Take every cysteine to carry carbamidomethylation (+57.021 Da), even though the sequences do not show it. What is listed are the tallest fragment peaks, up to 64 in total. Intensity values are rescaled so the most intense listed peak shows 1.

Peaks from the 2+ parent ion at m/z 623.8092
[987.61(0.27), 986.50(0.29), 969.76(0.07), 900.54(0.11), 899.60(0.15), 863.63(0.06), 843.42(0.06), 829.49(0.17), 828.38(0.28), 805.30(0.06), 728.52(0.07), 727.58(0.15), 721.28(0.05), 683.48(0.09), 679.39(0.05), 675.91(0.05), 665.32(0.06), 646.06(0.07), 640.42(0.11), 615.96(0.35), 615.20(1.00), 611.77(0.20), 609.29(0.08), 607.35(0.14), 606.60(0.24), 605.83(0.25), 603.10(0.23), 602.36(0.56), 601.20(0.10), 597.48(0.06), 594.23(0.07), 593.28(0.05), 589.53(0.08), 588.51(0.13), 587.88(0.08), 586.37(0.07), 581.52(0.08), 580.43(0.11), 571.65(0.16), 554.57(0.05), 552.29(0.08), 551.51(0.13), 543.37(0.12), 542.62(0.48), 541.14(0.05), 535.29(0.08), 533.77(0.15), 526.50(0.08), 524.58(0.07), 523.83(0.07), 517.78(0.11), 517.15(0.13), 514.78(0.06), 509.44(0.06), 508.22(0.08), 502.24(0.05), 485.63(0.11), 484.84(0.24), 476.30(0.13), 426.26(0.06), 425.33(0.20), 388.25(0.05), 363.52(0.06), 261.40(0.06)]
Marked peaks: 615.20 p-H2O++; 542.62 y10++; 986.50 y9; 828.38 y7; 425.33 y3; 829.49 y7 iso1; 899.60 y8; 727.58 y6; 640.42 y5; 526.50 y4; 728.52 y6 iso1; 805.30 b8-NH3; 426.26 y3 iso1; 502.24 b5-H2O; 721.28 b7
Best match: YPSATSNTPFR(+6.02) [confident]
Mods: a heavy SILAC label on R11; Monoisotopic mass: 1245.6085 Da; Precursor error: -3.8 ppm; Intensity explained: 36%; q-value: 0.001; From protein: Gem-associated protein 5 (Gemin5, Q8BX17); Position in protein: 1188-1198; Precursor neutral mass: 1245.604 Da

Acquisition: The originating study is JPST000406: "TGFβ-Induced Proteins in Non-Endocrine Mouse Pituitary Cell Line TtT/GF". Source organism: Mus musculus. The sample: strain: TtT/GF; material: cultured cells; silac mix: vehicle (light) and TGFβ (heavy); fraction: fraction 21. Enzyme: trypsin. The mass spectrometer was LTQ Orbitrap. Fragment m/z values are accurate only to about 0.5.